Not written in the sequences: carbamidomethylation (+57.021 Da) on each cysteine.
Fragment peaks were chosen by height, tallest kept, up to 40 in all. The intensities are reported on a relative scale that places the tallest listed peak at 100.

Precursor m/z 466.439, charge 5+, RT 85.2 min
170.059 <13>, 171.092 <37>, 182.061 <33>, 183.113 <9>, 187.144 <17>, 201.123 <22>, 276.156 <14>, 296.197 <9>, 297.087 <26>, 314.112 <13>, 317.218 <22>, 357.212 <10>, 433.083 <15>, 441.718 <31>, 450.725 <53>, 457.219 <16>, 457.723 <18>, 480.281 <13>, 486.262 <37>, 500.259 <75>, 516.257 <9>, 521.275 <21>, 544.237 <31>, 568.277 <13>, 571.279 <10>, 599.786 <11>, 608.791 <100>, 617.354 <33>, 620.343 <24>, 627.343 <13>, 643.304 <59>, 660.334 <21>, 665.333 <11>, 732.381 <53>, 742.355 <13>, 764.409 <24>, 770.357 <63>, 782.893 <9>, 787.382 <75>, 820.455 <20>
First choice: REEEVKEVLGEEHHFYGIK
Confidence: very high, 99%
Chemical formula: C104H158N28O33 | Calculated monoisotopic mass: 2327.1546 Da | Backbone bonds with an ion: 9 of 18 | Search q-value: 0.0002 | Organism: Aquifex aeolicus | Observed mass: 2327.159 Da
Peak labels: 317.218: y3, 357.212: internal-EVK, 441.718: b7-H2O^2+, 450.725: b7^2+, 480.281: y4, 500.259: b8^2+, 544.237: b4, 571.279: y9-H2O^2+, 599.786: y10-H2O^2+, 608.791: y10^2+, 627.343: y5, 643.304: b5, 665.333: y11^2+, 764.409: y6

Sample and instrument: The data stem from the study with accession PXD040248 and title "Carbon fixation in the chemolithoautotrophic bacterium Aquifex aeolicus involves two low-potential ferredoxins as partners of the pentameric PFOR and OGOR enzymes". Sample origin: Aquifex aeolicus. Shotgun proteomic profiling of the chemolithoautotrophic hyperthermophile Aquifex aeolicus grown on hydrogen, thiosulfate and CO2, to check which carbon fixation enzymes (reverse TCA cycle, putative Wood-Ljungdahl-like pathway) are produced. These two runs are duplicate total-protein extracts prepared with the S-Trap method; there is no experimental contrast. Sample details: strain: VF5; material: cells; medium: SME mineral medium with H2/CO2 and thiosulfate; time: late exponential phase; extract: soluble fraction. Proteins were cut into peptides with trypsin. Mass spectrometer Q Exactive, fragmentation HCD.